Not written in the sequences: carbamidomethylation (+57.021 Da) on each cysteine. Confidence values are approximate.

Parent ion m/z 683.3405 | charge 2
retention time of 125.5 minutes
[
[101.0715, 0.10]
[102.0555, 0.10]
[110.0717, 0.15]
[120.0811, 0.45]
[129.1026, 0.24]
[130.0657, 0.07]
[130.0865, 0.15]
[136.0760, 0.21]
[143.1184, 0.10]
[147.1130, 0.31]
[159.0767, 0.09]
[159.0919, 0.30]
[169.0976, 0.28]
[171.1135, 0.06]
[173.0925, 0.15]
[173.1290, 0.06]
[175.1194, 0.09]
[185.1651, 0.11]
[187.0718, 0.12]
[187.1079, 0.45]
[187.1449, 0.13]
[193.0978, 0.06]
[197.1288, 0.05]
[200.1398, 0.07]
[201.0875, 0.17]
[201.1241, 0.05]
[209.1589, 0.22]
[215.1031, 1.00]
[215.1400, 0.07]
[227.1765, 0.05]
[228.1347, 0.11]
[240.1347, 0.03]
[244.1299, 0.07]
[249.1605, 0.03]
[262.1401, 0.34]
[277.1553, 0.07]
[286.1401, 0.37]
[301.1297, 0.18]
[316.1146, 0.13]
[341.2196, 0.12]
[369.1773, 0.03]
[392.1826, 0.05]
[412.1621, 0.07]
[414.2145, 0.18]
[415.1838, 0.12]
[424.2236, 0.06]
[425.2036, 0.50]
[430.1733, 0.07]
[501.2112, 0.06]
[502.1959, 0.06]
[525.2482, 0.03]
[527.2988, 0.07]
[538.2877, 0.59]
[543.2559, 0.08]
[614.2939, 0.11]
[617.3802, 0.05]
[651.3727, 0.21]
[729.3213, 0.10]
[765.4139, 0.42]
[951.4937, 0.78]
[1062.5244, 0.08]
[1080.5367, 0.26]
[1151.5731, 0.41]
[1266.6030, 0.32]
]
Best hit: VDAEWNILYDK (confidence 0.99)
PTMs: none | Formula: C63H92N14O20 | Precursor error: +3.8 ppm | Intensity explained: 79% | From protein: T-complex protein 1 subunit eta (CCT7, Q99832) | Organism: Homo sapiens | Stretches of unproven order: none
Fragment assignments: 102.0555 -> immonium E, 129.1026 -> y1-H2O, 130.0865 -> y1-NH3, 136.0760 -> immonium Y, 147.1130 -> y1, 159.0767 -> int DA-CO, 159.0919 -> immonium W, 173.0925 -> int AE-CO, 187.0718 -> int DA, 187.1079 -> a2, 200.1398 -> int NI-CO, 201.0875 -> int AE, 215.1031 -> b2, 227.1765 -> int IL, 228.1347 -> int NI, 244.1299 -> y2-H2O, 249.1605 -> int LY-CO, 262.1401 -> y2, 277.1553 -> int LY, 286.1401 -> b3, 301.1297 -> int WN, 316.1146 -> int DAE, 341.2196 -> int NIL, 392.1826 -> int LYD, 412.1621 -> int EWN-H2O, 414.2145 -> int WNI, 415.1838 -> b4, 425.2036 -> y3, 430.1733 -> int EWN, 501.2112 -> int AEWN, 502.1959 -> int DAEW, 527.2988 -> int WNIL, 538.2877 -> y4, 543.2559 -> int EWNI, 651.3727 -> y5, 765.4139 -> y6, 951.4937 -> y7, 1062.5244 -> y8-H2O, 1080.5367 -> y8, 1151.5731 -> y9, 1266.6030 -> y10

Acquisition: Sample origin: Homo sapiens. The sample: material: stimulated saliva; extract: LysC and trypsin digest; method: nano-LC C18 reversed phase, Q Exactive HF, top12 DDA HCD. These are HCD spectra.